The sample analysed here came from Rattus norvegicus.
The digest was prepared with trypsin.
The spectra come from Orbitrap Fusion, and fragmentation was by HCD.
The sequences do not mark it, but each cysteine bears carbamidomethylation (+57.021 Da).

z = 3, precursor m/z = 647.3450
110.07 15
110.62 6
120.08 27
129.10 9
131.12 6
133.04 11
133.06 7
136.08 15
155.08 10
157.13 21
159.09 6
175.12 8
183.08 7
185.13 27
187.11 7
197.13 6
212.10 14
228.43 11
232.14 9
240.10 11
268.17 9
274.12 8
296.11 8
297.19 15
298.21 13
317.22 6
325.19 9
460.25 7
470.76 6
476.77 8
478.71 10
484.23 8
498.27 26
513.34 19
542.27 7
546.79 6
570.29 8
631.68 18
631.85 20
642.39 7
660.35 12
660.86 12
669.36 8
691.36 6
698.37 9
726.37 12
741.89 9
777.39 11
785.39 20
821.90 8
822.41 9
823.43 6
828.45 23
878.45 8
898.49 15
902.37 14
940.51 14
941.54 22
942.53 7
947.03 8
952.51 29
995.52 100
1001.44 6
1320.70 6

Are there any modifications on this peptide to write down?
No.

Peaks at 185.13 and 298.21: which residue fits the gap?
The distance between the peaks is 113.08, which fits the residue mass of leucine or isoleucine (L/I), 113.08.

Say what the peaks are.
m/z 175.12: y1
m/z 232.14: y2
m/z 484.23: y4
m/z 698.37: y6
m/z 785.39: y7
m/z 898.49: y8
m/z 995.52: y9
m/z 498.27: y9 2+
m/z 631.85: y12 2+
m/z 660.35: y13 2+
m/z 741.89: y14 2+
m/z 821.90: y15 2+
m/z 878.45: y16 2+
m/z 185.13: b2
m/z 298.21: b3
m/z 157.13: a2
m/z 155.08: int. GP
m/z 212.10: int. GPG
m/z 268.17: int. PGL
m/z 274.12: int. IC
m/z 325.19: int. GPGL
m/z 110.07: immonium H
m/z 133.04: immonium C(cam)
m/z 136.08: immonium Y

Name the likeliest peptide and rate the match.
ALICYGPGLPISTLHDGR [0.90]

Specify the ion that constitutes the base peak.
m/z 995.52, ion y9, the last 9 residues (PISTLHDGR), charge 1+.

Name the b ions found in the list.
b2 and b3.